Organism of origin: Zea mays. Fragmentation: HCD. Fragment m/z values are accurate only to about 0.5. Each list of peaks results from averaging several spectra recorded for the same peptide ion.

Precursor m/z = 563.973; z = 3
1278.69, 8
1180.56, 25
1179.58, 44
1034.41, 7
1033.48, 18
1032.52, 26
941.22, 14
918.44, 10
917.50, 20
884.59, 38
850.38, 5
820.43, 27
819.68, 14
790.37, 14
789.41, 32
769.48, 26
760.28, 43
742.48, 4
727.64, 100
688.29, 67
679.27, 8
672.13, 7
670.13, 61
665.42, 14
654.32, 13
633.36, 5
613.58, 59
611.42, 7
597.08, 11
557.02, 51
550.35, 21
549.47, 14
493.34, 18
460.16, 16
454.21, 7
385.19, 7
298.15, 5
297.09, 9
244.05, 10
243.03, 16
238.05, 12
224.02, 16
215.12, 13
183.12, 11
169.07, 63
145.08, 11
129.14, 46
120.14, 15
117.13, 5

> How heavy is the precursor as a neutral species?
It comes to 1688.897 Da, via (m/z − 1.00728) × 3.

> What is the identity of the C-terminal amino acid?
K, that is, lysine.

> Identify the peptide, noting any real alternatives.
1. GLGSPVFDKLESELAK: 99%

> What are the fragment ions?
120.14,immonium F
129.14,y1-18
297.09,b4-18
460.16,y4
493.34,b6-18
679.27,y12-18(2+)
688.29,y12(2+)
760.28,y14(2+)
789.41,y7
790.37,y7 isotope
917.50,y8
918.44,y8 isotope
1032.52,y9
1033.48,y9 isotope
1179.58,y10
1180.56,y10 isotope
1278.69,y11

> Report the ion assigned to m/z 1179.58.
The peak at m/z 1179.58 belongs to y10, i.e. the last 10 residues (FDKLESELAK), charge 1+.

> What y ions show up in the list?
y4, y7, y8, y9, y10, y11, y12 and y14.